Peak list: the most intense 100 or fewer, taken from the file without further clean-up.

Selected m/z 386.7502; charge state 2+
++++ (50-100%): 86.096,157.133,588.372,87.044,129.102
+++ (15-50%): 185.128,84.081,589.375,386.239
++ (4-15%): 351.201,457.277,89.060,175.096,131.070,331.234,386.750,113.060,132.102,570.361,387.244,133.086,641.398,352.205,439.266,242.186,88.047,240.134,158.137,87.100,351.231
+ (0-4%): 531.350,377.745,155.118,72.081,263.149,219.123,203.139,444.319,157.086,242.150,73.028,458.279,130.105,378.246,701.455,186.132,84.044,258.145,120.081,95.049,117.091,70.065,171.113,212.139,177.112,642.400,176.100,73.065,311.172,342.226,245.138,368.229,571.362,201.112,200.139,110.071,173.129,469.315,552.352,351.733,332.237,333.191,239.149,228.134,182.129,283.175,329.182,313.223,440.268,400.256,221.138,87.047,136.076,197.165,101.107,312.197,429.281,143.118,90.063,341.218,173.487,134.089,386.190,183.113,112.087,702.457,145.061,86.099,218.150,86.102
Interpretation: ALGSIKAI
Posterior probability: 90%
Other possibilities: AIGSKIIA (prob. 10%)
Mods: none; Mass error: +0.5 ppm; Share of listed intensity explained: 61%; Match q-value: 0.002; Neutral mass: 771.486 Da
Identified fragments, assuming the first: 84.081 = immonium K-NH3 | 86.096 = immonium L/I | 101.107 = immonium K | 132.102 = y1 | 143.118 = internal LG-CO | 145.061 = internal GS | 157.133 = a2 | 158.137 = a2 iso1 | 171.113 = internal LG | 185.128 = b2 | 186.132 = b2 iso1 | 200.139 = internal KA | 203.139 = y2 | 240.134 = internal LGS-H2O | 242.150 = b3 | 242.186 = internal IK | 258.145 = internal LGS | 311.172 = b4-H2O | 312.197 = b7-H2O^2 | 313.223 = y3-H2O | 329.182 = b4 | 331.234 = y3 | 332.237 = y3 iso1 | 342.226 = y7-H2O^2 | 351.231 = y7^2 | 351.733 = y7^2 iso1 | 377.745 = precursor-H2O^2 | 378.246 = precursor-H2O^2 iso1 | 386.239 = internal GSIK | 386.750 = precursor^2 | 387.244 = internal GSIK iso1 | 400.256 = internal SIKA | 444.319 = y4 | 531.350 = y5 | 552.352 = b6-H2O | 570.361 = b6 | 571.362 = b6 iso1 | 588.372 = y6 | 589.375 = y6 iso1 | 641.398 = b7 | 642.400 = b7 iso1 | 701.455 = y7 | 702.457 = y7 iso1

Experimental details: The biological material was derived from Homo sapiens. The experiment did not involve protease digestion of the sample. The instrument was Orbitrap Fusion, and the fragmentation method was HCD.